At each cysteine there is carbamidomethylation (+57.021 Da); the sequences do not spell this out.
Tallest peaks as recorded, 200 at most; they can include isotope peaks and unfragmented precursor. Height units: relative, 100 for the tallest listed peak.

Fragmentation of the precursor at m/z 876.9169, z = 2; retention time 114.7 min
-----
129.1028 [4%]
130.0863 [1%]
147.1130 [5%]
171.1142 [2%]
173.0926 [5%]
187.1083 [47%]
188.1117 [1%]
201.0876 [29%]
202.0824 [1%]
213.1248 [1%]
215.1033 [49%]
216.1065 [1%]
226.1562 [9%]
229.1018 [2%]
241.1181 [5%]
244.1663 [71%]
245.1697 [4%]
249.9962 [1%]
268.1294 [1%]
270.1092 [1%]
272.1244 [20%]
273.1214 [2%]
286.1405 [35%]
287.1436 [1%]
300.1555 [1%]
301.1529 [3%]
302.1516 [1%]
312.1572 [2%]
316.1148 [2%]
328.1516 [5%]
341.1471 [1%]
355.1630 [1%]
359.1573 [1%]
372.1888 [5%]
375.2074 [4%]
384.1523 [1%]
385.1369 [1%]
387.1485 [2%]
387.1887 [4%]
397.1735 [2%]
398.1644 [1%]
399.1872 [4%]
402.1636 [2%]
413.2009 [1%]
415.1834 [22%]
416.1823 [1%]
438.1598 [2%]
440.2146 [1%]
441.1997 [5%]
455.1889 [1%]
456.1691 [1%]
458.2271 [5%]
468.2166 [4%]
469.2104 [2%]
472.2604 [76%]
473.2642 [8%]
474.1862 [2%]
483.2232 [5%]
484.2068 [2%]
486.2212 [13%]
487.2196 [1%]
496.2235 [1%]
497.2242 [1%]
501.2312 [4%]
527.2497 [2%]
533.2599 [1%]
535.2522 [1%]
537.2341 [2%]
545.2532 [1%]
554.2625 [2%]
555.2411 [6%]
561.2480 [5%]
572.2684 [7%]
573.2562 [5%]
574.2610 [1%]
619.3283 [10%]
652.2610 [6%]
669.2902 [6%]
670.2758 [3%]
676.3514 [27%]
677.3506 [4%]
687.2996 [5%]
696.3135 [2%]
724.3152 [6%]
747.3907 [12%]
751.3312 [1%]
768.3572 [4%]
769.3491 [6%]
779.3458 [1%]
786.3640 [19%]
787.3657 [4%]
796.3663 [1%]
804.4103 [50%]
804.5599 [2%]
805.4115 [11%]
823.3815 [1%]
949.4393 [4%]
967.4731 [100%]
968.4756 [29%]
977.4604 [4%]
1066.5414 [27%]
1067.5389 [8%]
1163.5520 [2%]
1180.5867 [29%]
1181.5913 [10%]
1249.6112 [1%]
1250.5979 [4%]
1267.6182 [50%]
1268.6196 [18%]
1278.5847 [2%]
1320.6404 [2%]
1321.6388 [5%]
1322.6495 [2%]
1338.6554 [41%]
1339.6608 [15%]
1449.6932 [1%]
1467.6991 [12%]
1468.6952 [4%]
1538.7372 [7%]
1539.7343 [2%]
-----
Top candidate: DVAEASNVYGAGFPMPK [99%]
Modified residues: none
Molecular formula: C78H117N19O25S
Monoisotopic mass: 1751.8189 Da
Mass error: +0.2 ppm
Bond coverage: 15 of 16
Observed mass: 1751.819 Da
Residues whose order the peaks leave open: D1-V2
Identified fragments: 129.1028 -> y1-H2O, 130.0863 -> y1-NH3, 147.1130 -> y1, 171.1142 -> internal VA, 173.0926 -> internal AE-CO, 187.1083 -> a2, 188.1117 -> a2 M+1, 201.0876 -> internal AE, 202.0824 -> internal SN, 215.1033 -> b2, 216.1065 -> b2 M+1, 226.1562 -> y2-H2O, 229.1018 -> internal PM, 244.1663 -> y2, 245.1697 -> y2 M+1, 268.1294 -> b3-H2O, 272.1244 -> internal AEA, 273.1214 -> internal ASN, 286.1405 -> b3, 287.1436 -> b3 M+1, 300.1555 -> internal VAE, 301.1529 -> internal SNV, 302.1516 -> internal GFP, 359.1573 -> internal AEAS, 372.1888 -> internal ASNV, 375.2074 -> y3, 387.1887 -> a4, 397.1735 -> b4-H2O, 402.1636 -> internal EASN, 415.1834 -> b4, 458.2271 -> a5, 472.2604 -> y4, 473.2642 -> y4 M+1, 486.2212 -> b5, 555.2411 -> b6-H2O, 573.2562 -> b6, 574.2610 -> b6 M+1, 619.3283 -> y5, 669.2902 -> b7-H2O, 670.2758 -> b7-NH3, 676.3514 -> y6, 677.3506 -> y6 M+1, 687.2996 -> b7, 747.3907 -> y7, 768.3572 -> b8-H2O, 786.3640 -> b8, 787.3657 -> b8 M+1, 804.4103 -> y8, 805.4115 -> y8 M+1, 967.4731 -> y9, 968.4756 -> y9 M+1, 1066.5414 -> y10, 1067.5389 -> y10 M+1, 1163.5520 -> y11-NH3, 1180.5867 -> y11, 1181.5913 -> y11 M+1, 1249.6112 -> y12-H2O, 1250.5979 -> y12-NH3, 1267.6182 -> y12, 1268.6196 -> y12 M+1, 1320.6404 -> y13-H2O, 1321.6388 -> y13-NH3, 1322.6495 -> y13-NH3 M+1, 1338.6554 -> y13, 1339.6608 -> y13 M+1, 1449.6932 -> y14-H2O, 1467.6991 -> y14, 1468.6952 -> y14 M+1, 1538.7372 -> y15, 1539.7343 -> y15 M+1

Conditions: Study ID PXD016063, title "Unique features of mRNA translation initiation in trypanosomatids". Organisms in this study: Leishmania tarentolae and Trypanosoma cruzi strain CL Brener. The protein sample was treated with trypsin for digestion. Source instrument: Q Exactive.